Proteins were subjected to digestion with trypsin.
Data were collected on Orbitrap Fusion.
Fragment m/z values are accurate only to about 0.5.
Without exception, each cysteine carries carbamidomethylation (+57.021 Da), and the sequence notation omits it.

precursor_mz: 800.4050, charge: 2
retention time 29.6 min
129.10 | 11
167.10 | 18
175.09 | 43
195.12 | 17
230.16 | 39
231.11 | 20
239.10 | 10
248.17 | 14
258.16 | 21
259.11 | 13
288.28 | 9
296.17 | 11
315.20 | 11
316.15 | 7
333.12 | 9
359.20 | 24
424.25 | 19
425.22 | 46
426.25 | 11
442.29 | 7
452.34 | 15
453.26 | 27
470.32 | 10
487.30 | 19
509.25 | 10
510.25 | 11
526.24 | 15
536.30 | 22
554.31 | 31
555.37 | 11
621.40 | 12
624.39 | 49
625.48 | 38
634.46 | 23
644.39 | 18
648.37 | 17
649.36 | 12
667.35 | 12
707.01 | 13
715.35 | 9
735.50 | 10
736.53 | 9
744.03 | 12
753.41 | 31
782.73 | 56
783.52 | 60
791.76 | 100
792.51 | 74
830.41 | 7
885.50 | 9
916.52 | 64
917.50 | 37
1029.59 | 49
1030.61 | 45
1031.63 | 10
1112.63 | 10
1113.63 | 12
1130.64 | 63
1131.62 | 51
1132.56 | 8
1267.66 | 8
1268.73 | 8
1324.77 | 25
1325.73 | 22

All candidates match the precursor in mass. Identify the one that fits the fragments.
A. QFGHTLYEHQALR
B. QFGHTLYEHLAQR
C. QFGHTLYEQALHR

A, peptide QFGHTLYEHQALR.

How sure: 99%
Ion assignments: 175.09 [y1] | 288.28 [y2] | 359.20 [y3] | 487.30 [y4] | 624.39 [y5] | 753.41 [y6] | 916.52 [y7] | 1029.59 [y8] | 1130.64 [y9] | 1267.66 [y10] | 634.46 [y10(2+)] | 1324.77 [y11] | 333.12 [b3] | 424.25 [b7(2+)] | 621.40 [b10(2+)] | 1112.63 [y9-H2O] | 258.16 [b2-H2O] | 315.20 [b3-H2O] | 452.34 [b4-H2O] | 453.26 [b4-NH3] | 554.31 [b5-NH3] | 667.35 [b6-NH3] | 830.41 [b7-NH3] | 248.17 [a2] | 442.29 [a4] | 470.32 [b4 or y4-NH3] | 1113.63 [b9 or y9-NH3] | 791.76 [prec-H2O(2+)] | 555.37 [b5-NH3 iso1] | 917.50 [y7 iso1] | 1131.62 [y9 iso1] | 1325.73 [y11 iso1]